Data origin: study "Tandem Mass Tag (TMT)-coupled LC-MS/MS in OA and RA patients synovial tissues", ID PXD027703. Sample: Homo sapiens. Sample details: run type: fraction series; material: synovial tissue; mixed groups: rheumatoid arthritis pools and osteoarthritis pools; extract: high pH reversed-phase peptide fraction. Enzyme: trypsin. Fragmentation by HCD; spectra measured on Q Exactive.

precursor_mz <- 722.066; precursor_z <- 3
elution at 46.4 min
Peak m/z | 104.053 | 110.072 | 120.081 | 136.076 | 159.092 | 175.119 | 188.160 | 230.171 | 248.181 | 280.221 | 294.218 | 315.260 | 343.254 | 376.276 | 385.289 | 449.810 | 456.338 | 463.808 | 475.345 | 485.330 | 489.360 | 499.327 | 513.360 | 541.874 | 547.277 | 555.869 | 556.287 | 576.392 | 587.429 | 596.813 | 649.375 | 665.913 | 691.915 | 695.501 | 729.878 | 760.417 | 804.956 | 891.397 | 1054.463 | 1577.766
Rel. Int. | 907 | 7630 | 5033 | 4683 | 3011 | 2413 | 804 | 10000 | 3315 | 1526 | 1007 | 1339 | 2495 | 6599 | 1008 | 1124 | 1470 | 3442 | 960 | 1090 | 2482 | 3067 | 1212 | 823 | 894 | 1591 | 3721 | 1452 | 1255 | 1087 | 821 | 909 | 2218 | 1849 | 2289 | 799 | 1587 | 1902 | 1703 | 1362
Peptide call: [TMT6plex]-K[TMT6plex]PLEALYGYDYFAR [confident]
Mods: a TMT 6/10/11-plex tag on the N-terminus and a TMT 6/10/11-plex tag on K1
Molecular formula: C98[13C]8H156N20[15N]2O26
Calculated monoisotopic mass: 2163.1770 Da
Matched intensity: 47%
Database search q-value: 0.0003
Source protein: Serine hydrolase BPHL (BPHL, Q86WA6)
Species: Homo sapiens
Matched peaks: intact tag (230.171) | imm F (120.081) | imm Y (136.076) | y4 (556.287) | b4++ (463.808) | b5++ (499.327) | y1 (175.119) | y7 (891.397) | y8 (1054.463) | b6++ (555.869) | b10++ (804.956) | y13 (1577.766) | b1 (587.429) | b1++ (294.218) | b8++ (665.913)